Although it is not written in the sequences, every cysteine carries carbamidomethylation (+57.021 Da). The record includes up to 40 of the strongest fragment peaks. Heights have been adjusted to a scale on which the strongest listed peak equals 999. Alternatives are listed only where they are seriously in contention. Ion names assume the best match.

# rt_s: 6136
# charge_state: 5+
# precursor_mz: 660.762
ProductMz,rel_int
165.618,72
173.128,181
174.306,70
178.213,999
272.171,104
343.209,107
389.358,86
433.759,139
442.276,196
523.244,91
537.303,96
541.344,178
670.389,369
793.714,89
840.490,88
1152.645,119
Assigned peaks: a2 = 173.128, y2 = 272.171, y3 = 343.209, y8(2+) = 433.759, y4 = 442.276, y5 = 541.344, y6 = 670.389, b10 = 1152.645
Assignment: SLQELFLAHILSPWGAEVK[GG]AEPVEVVAPR
Estimated probability: 0.90
Modifications: a diglycine remnant of ubiquitin on K19
Monoisotopic mass: 3298.7714 Da
Explained intensity: 47%
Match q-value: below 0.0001
Protein match: Poly [ADP-ribose] polymerase 1 (PARP1, P09874)
Organism: Homo sapiens
Residues the ladder does not order: S1-I10, L11-E21, P22-V23, P28-R29

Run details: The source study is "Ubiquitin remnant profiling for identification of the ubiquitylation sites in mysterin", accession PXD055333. Taxonomy: Homo sapiens. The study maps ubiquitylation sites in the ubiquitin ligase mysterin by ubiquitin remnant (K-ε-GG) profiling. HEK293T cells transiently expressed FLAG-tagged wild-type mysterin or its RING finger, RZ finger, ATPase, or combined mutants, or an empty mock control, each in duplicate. Sample details: strain: HEK293T; material: cells; genotype: mysterin RING finger and ATPase mutant (H4014N/K2426A/K2775A) overexpression; extract: K-ε-GG ubiquitin remnant peptide enrichment. Protease used: trypsin. Fragmentation: HCD; instrument: Orbitrap Fusion Lumos.